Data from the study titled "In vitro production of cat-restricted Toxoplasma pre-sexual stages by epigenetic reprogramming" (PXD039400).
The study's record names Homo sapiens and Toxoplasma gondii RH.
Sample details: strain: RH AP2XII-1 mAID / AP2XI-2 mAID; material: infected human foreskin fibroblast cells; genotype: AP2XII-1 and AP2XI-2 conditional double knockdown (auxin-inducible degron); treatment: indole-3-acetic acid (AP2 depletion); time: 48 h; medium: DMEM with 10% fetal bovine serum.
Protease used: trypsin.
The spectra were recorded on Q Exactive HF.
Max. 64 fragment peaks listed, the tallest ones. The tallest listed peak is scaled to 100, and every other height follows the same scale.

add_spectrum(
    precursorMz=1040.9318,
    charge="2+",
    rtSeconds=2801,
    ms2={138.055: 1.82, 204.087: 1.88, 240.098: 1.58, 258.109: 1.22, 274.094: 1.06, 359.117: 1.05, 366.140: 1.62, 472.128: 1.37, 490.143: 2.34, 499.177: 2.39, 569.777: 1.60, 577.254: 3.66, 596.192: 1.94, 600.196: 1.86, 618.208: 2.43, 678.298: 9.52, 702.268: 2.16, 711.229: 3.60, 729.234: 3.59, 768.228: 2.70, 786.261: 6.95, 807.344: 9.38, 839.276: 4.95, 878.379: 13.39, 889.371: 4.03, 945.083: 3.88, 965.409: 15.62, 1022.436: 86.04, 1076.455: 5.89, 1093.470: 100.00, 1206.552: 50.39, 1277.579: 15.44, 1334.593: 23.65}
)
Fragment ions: 240.098 -> b2-H2O, 258.109 -> b2, 359.117 -> internal-DDGA, 499.177 -> b5-H2O, 577.254 -> y4, 678.298 -> y5, 729.234 -> b7-H2O, 786.261 -> b8-H2O, 807.344 -> y6, 878.379 -> y7, 965.409 -> y8, 1022.436 -> y9, 1093.470 -> y10, 1206.552 -> y11, 1277.579 -> y12
Interpretation: EQSGDDDGALAGSAETC[+57.0215]NQR, probability 99%
PTMs: carbamidomethylation on C17; Bonds covered: 10 of 19; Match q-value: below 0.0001; Observed mass: 2079.849 Da; Residues the ladder does not order: E1-Q2, S3-G8, C17-R20